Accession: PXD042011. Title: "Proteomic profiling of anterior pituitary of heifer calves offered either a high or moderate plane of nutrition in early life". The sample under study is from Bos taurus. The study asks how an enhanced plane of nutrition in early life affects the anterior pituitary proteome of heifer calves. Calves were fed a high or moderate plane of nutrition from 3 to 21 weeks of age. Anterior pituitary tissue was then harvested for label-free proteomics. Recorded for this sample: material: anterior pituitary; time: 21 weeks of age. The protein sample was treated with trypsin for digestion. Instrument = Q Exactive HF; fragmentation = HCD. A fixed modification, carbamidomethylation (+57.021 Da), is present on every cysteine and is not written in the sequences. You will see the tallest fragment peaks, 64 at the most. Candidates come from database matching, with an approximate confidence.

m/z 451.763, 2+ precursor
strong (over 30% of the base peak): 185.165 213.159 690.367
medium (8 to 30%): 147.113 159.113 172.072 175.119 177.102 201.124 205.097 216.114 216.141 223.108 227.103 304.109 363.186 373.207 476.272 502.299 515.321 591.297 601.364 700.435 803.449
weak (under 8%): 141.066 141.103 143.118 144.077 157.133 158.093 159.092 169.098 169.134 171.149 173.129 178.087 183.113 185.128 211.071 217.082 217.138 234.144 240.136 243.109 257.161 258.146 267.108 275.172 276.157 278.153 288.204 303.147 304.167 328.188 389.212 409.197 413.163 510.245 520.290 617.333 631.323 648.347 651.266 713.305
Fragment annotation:
m/z 147.11: y1
m/z 276.16: y2
m/z 363.19: y3
m/z 476.27: y4
m/z 591.30: y5
m/z 690.37: y6
m/z 803.45: y7
m/z 213.16: b2
m/z 258.15: y2-H2O
m/z 185.17: a2
m/z 173.13: IS-CO internal
m/z 183.11: IS-H2O internal
m/z 201.12: IS internal
m/z 217.08: SE internal
m/z 328.19: LVD internal
Top hit: VLVDISEK
How sure: near certain, 99%
Explained intensity: 52% | Bonds covered: 7 of 7 | Species: Bos taurus | Neutral mass: 901.511 Da | Stretches of unproven order: none